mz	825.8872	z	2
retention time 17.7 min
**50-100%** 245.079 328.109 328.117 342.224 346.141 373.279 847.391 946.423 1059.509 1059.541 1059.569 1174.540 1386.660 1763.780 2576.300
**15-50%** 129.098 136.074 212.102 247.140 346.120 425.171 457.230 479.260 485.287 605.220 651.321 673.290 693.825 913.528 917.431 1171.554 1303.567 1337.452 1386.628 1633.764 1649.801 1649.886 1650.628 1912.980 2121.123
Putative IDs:
* NKVDENM(ox)VIDETLD, high, 99%
Modified residues: oxidation on M7
Calculated monoisotopic mass: 1649.7454 Da
Error: +8.7 ppm
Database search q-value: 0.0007
Protein match: Amyloid beta precursor like protein 2 (APLP2, Q06481)
Organism: Homo sapiens
Measured neutral mass: 1649.760 Da
Residues the ladder does not order: N1-V3, E5-M7, T12-D14
Peak labels: {"946.423": "b8", "847.391": "b7", "1174.540": "b10", "1059.509": "b9", "328.109": "internal DET-H2O", "342.224": "b3", "1386.628": "b12-H2O", "457.230": "b4", "346.120": "internal DET", "1303.567": "b11", "693.825": "b12-H2O^2"}

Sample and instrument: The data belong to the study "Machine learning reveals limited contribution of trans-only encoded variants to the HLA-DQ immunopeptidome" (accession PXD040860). Organism(s): Homo sapiens. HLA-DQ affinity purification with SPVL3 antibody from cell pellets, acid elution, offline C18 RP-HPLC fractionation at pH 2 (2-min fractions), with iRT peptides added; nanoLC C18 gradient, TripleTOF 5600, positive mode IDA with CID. Conditions of this sample: run type: fraction series; strain: IHW09063; material: HLA-homozygous B lymphoblastoid cells; medium: RPMI with 15% fetal bovine serum and sodium pyruvate; extract: HLA-DQ-bound peptides (SPVL3 antibody affinity eluate); fraction: RP-HPLC fraction 21. The peptides were analyzed without enzymatic digestion. MS instrument: TripleTOF 5600.